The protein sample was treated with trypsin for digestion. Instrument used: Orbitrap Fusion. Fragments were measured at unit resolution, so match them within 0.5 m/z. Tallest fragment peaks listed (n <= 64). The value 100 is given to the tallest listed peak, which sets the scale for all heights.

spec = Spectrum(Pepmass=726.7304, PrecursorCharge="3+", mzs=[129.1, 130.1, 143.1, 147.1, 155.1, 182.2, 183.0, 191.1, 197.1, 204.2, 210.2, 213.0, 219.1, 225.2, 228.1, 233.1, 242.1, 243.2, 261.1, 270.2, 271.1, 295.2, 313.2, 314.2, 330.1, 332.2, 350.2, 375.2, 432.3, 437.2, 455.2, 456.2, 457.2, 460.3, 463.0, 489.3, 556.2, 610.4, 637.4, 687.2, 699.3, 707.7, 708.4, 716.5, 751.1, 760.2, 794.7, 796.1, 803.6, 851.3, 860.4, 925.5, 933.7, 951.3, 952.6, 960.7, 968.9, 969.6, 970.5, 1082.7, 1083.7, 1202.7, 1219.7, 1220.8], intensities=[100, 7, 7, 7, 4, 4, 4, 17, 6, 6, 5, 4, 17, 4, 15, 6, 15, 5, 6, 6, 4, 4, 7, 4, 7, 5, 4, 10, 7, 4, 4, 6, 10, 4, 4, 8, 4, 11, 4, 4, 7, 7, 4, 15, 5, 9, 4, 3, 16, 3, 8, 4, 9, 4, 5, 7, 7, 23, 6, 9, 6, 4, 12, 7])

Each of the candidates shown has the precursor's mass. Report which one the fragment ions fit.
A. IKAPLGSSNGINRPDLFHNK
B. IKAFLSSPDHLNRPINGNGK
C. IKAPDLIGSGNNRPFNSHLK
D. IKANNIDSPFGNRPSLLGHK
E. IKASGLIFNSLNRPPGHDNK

Answer: B
b and y ions matched to peaks: 9 for A, 19 for B, 7 for C, 9 for D and 9 for E.

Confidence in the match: high, 99%
Identified fragments:
147.1 → y1
204.2 → y2
375.2 → y4
489.3 → y5
699.3 → y7
350.2 → y7^2
969.6 → y9
1082.7 → y10
1219.7 → y11
610.4 → y11^2
716.5 → y13^2
760.2 → y14^2
803.6 → y15^2
933.7 → y17^2
242.1 → b2
313.2 → b3
460.3 → b4
129.1 → y1-H2O
952.6 → y9-NH3
1202.7 → y11-NH3
225.2 → b2-NH3
295.2 → b3-H2O
970.5 → y9 isotope
1083.7 → y10 isotope
1220.8 → y11 isotope